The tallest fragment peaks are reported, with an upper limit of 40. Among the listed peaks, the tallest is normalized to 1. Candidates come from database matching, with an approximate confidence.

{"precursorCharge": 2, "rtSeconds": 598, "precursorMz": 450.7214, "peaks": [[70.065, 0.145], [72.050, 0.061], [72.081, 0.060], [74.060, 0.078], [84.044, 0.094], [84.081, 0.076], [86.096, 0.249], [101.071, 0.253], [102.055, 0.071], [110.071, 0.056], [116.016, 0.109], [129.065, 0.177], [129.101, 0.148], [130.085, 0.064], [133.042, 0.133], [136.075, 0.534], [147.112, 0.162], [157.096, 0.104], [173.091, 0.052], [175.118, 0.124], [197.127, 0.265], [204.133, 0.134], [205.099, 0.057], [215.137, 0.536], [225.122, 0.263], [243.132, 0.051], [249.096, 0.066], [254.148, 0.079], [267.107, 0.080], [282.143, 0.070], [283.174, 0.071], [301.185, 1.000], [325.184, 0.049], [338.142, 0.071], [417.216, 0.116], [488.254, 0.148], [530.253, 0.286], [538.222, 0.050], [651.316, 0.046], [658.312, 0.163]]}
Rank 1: ELGAGGDPGK - 99%
Monoisotopic mass: 899.4349 Da
Precursor error: -7.3 ppm
Cleavages seen: 5 of 9
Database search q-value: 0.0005
Species: Nitrospira moscoviensis
Precursor neutral mass: 899.428 Da
Matched peaks: 70.065 -> Imm-P, 84.044 -> Imm-E-H2O, 84.081 -> Imm-K-NH3, 86.096 -> Imm-L/I, 101.071 -> internal-GA-CO, 102.055 -> a1, 129.065 -> internal-GA, 129.101 -> y1-H2O, 130.085 -> y1-NH3, 147.112 -> y1, 204.133 -> y2, 215.137 -> a2, 225.122 -> b2-H2O, 243.132 -> b2, 282.143 -> b3-H2O, 283.174 -> y3-H2O, 301.185 -> y3, 530.253 -> y6, 658.312 -> y8

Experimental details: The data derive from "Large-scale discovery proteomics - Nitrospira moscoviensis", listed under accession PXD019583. The sample derives from Nitrospira moscoviensis. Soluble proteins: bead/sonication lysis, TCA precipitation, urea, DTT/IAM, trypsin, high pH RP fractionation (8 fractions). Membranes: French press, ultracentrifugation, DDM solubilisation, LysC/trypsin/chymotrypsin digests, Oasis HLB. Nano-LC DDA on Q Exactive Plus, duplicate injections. Sample conditions: run type: fraction series; strain: M-1; genome: NZ_CP011801.1; material: cells; medium: NOB mineral salts medium with nitrite; setting: membrane bioreactor, steady state; extract: soluble protein fraction, high pH reversed-phase fractionated; fraction: high pH fraction 1. Proteins were proteolysed with trypsin.